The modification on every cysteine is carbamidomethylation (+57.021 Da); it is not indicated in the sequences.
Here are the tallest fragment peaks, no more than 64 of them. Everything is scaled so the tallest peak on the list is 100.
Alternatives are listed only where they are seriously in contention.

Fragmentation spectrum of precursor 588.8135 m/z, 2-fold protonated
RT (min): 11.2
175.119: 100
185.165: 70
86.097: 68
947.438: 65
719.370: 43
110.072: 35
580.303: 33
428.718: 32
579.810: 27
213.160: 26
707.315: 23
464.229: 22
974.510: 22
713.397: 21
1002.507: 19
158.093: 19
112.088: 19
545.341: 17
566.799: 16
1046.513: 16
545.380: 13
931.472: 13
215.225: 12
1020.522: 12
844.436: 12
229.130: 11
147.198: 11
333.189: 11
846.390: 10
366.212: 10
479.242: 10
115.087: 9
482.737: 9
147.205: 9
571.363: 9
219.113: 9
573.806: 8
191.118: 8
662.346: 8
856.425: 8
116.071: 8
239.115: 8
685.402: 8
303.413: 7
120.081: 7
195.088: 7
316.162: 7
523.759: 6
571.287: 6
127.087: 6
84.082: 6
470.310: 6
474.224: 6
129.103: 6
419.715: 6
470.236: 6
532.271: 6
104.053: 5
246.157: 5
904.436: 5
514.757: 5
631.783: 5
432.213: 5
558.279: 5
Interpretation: IVTRNEMSAR - 99%
Mods: none
Calculated mass: 1175.6081 Da
Explained intensity: 64%
From protein: Response regulatory domain-containing protein (NITINOP_1919, A0A0S4KWT7)
Location: 117-126
Species: Candidatus Nitrospira
Neutral mass: 1175.612 Da
Fragment assignments:
175.119 → y1
185.165 → a2
86.097 → imm(L/I)
947.438 → y8-NH3
580.303 → precursor-NH3++
579.810 → precursor-H2O++
213.160 → b2
707.315 → y6
464.229 → y4
974.510 → a9
713.397 → b6
1002.507 → b9
158.093 → y1-NH3
112.088 → imm(R-NH3)
1046.513 → y9-NH3
931.472 → b8
844.436 → b7
229.130 → y2-NH3
333.189 → y3
846.390 → y7-NH3
482.737 → y8++
685.402 → a6
316.162 → y3-NH3
523.759 → y9-NH3++
470.310 → b4
474.224 → y8-NH3++
532.271 → y9++
104.053 → imm(M)
246.157 → y2
432.213 → y7++

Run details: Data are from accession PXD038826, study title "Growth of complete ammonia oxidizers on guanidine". Derived from Candidatus Nitrospira inopinata. The proteins were cleaved with trypsin. How were the spectra acquired? On Q Exactive HF, using HCD.